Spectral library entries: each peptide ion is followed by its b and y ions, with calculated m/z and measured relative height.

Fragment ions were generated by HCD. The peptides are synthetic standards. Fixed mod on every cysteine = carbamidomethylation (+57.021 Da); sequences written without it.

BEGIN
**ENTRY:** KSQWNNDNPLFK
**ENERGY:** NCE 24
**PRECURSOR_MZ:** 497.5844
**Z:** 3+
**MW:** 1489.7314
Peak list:
* 147.1128; 23 y1
* 216.1343; 5 b2
* 252.6627; 32 y4(2+)
* 265.6397; 6 b4(2+)
* 294.1812; 32 y2
* 309.6841; 4 y5(2+)
* 322.6612; 5 b5(2+)
* 344.1928; 28 b3
* 367.1976; 2 y6(2+)
* 379.6826; 12 b6(2+)
* 407.2653; 11 y3
* 424.2191; 4 y7(2+)
* 437.1961; 14 b7(2+)
* 481.2405; 12 y8(2+)
* 494.2176; 8 b8(2+)
* 504.3181; 100 y4
* 530.2722; 19 b4
* 542.7440; 5 b9(2+)
* 574.2802; 7 y9(2+)
* 618.3610; 50 y5
* 644.3151; 17 b5
* 672.8202; 5 b11(2+)
* 733.3879; 40 y6
* 758.3580; 9 b6
* 847.4308; 26 y7
* 873.3849; 17 b7
* 961.4738; 5 y8
* 987.4279; 11 b8
* 1147.5531; 2 y9
END

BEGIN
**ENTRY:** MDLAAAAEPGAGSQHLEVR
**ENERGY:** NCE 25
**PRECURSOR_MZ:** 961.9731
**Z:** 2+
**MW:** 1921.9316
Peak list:
* 175.1190; 4 y1
* 247.0747; 2 b2
* 274.1874; 5 y2
* 360.1588; 6 b3
* 403.2299; 3 y3
* 431.1959; 6 b4
* 502.2330; 10 b5
* 516.3140; 3 y4
* 527.2755; 2 y10(2+)
* 573.2701; 14 b6
* 575.8018; 7 y11(2+)
* 640.3231; 2 y12(2+)
* 644.3073; 16 b7
* 653.3729; 3 y5
* 675.8417; 2 y13(2+)
* 711.3602; 7 y14(2+)
* 746.8788; 6 y15(2+)
* 773.3498; 29 b8
* 781.4315; 1 y6
* 782.3973; 5 y16(2+)
* 838.9394; 10 y17(2+)
* 868.4636; 2 y7
* 870.4026; 1 b9
* 896.4528; 1 y18(2+)
* 925.4850; 9 y8
* 927.4241; 1 b10
* 996.5221; 2 y9
* 998.4612; 2 b11
* 1053.5436; 4 y10
* 1150.5963; 100 y11
* 1279.6389; 19 y12
* 1350.6760; 15 y13
* 1407.6321; 1 b15
* 1421.7131; 9 y14
* 1492.7502; 5 y15
* 1649.7588; 1 b17
* 1748.8273; 1 b18
END

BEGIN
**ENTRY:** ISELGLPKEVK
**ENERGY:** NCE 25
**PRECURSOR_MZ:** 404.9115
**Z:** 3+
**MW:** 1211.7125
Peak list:
* 147.1128; 6 y1
* 201.1234; 7 b2
* 246.1812; 15 y2
* 300.6894; 4 y5(2+)
* 330.1660; 4 b3
* 357.2314; 1 y6(2+)
* 375.2238; 1 y3
* 385.7422; 4 y7(2+)
* 442.2842; 24 y8(2+)
* 443.2500; 1 b4
* 484.2766; 1 b9(2+)
* 500.2715; 4 b5
* 503.3188; 1 y4
* 506.8055; 15 y9(2+)
* 533.8108; 1 b10(2+)
* 550.3215; 100 y10(2+)
* 600.3715; 33 y5
* 713.4556; 3 y6
* 770.4771; 25 y7
* 883.5612; 13 y8
* 1012.6037; 1 y9
END

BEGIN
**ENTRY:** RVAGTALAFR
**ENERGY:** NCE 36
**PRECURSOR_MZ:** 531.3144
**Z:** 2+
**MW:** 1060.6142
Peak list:
* 175.1190; 100 y1
* 256.1768; 3 b2
* 278.6637; 3 b6(2+)
* 322.1874; 7 y2
* 335.2057; 7 b7(2+)
* 370.7243; 2 b8(2+)
* 393.2245; 6 y3
* 485.2831; 6 b5
* 506.3085; 7 y4
* 556.3202; 57 b6
* 577.3456; 12 y5
* 669.4042; 57 b7
* 678.3933; 8 y6
* 735.4148; 23 y7
* 740.4413; 91 b8
* 806.4519; 91 y8
* 887.5098; 37 b9
* 905.5203; 90 y9
END

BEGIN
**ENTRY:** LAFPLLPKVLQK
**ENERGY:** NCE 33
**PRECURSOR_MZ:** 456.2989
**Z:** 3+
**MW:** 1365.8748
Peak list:
* 147.1128; 8 y1
* 185.1284; 25 b2
* 275.1714; 5 y2
* 332.1969; 2 b3
* 356.7394; 12 y6(2+)
* 388.2554; 10 y3
* 413.2815; 9 y7(2+)
* 429.2496; 4 b4
* 469.8235; 4 y8(2+)
* 487.3239; 8 y4
* 518.3499; 75 y9(2+)
* 542.3337; 2 b5
* 591.8841; 17 y10(2+)
* 615.4188; 5 y5
* 627.4026; 2 y11(2+)
* 712.4716; 100 y6
* 825.5557; 30 y7
* 938.6397; 18 y8
* 1035.6925; 14 y9
END

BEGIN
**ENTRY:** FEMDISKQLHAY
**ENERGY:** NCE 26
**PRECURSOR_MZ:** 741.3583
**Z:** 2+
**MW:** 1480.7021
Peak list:
* 182.0812; 6 y1
* 253.1183; 10 y2
* 277.1183; 78 b2
* 390.1772; 32 y3
* 408.1588; 7 b3
* 480.2691; 4 y8(2+)
* 503.2613; 7 y4
* 523.1857; 37 b4
* 537.7825; 8 y9(2+)
* 603.3028; 79 y10(2+)
* 615.3028; 100 b10(2+)
* 631.3198; 13 y5
* 636.2698; 17 b5
* 650.8214; 91 b11(2+)
* 667.8241; 18 y11(2+)
* 759.4148; 15 y6
* 846.4468; 68 y7
* 851.3968; 4 b7
* 959.5309; 25 y8
* 979.4553; 9 b8
* 1074.5579; 30 y9
* 1092.5394; 31 b9
* 1205.5983; 38 y10
* 1229.5983; 8 b10
END

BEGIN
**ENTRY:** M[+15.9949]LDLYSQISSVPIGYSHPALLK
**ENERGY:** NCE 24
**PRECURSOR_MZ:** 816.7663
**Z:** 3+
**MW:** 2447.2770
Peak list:
* 147.1128; 4 y1
* 260.1969; 3 y2
* 261.1267; 30 b2
* 339.7185; 1 y6(2+)
* 373.2809; 2 y3
* 376.1537; 35 b3
* 383.2345; 1 y7(2+)
* 464.7662; 2 y8(2+)
* 489.2378; 27 b4
* 493.2769; 7 y9(2+)
* 541.3708; 12 y5
* 549.8190; 2 y10(2+)
* 598.3453; 100 y11(2+)
* 647.8795; 8 y12(2+)
* 652.3011; 17 b5
* 678.4297; 4 y6
* 691.3956; 4 y13(2+)
* 734.9116; 17 y14(2+)
* 739.3331; 4 b6
* 791.4536; 13 y15(2+)
* 855.4828; 7 y16(2+)
* 867.3917; 16 b7
* 898.9989; 30 y17(2+)
* 928.5251; 4 y8
* 980.5306; 33 y18(2+)
* 985.5466; 18 y9
* 1037.0726; 10 y19(2+)
* 1067.5078; 3 b9
* 1094.5861; 19 y20(2+)
* 1098.6306; 5 y10
* 1151.1281; 2 y21(2+)
* 1154.5398; 3 b10
* 1195.6833; 92 y11
* 1253.6083; 3 b11
* 1294.7518; 2 y12
* 1381.7838; 3 y13
* 1468.8158; 5 y14
* 1581.8999; 1 y15
END